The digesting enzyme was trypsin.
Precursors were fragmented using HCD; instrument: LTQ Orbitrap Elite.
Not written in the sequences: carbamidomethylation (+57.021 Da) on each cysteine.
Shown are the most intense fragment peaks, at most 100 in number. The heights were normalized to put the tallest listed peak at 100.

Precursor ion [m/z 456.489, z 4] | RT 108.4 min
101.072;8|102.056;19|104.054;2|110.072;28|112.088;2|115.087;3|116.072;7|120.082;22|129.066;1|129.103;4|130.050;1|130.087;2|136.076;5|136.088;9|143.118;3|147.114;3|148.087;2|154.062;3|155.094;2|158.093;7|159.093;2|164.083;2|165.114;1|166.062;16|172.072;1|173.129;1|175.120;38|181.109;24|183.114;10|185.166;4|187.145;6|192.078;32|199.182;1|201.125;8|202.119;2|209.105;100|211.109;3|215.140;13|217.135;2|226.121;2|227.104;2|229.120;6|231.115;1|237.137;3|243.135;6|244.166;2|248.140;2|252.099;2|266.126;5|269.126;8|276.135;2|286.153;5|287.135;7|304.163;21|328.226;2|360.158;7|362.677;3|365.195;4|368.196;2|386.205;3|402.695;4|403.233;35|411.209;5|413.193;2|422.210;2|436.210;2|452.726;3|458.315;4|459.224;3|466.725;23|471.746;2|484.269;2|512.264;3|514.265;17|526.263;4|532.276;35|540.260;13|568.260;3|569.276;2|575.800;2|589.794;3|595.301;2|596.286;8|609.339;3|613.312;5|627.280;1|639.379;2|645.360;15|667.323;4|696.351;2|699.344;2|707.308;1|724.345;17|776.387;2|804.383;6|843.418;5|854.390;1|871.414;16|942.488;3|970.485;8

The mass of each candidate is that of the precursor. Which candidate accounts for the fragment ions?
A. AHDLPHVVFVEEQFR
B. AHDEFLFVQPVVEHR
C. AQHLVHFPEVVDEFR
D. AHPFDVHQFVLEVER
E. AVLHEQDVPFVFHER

D = AHPFDVHQFVLEVER.

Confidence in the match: 99%
Explained peaks: y(1) = 175.120, y(2) = 304.163, y(3) = 403.233, y(3)^2 = 202.119, y(4) = 532.276, y(5) = 645.360, b(2) = 209.105, b(5) = 568.260, b(6) = 667.323, b(7) = 804.383, b(7)^2 = 402.695, b(8)^2 = 466.725, b(9)^2 = 540.260, b(10)^2 = 589.794, y(1)-17 = 158.093, y(2)-18 = 286.153, y(2)-17 = 287.135, y(4)-18 = 514.265, a(2) = 181.109, a(7) = 776.387, int. EV-28 = 201.125, int. EV-18 = 211.109, int. LE-28 = 215.140, int. EV = 229.120, int. VH = 237.137, int. LE = 243.135, int. QF-28 = 248.140, int. HQ = 266.126, int. QF = 276.135, int. PFD = 360.158, int. VHQ = 365.195, int. HQF = 413.193, int. PFDV = 459.224, int. VHQF = 512.264, int. PFDVH = 596.286, int. PFDVHQ = 724.345, imm(Q) = 101.072, imm(E) = 102.056, imm(H) = 110.072, imm(R-17) = 112.088, imm(F) = 120.082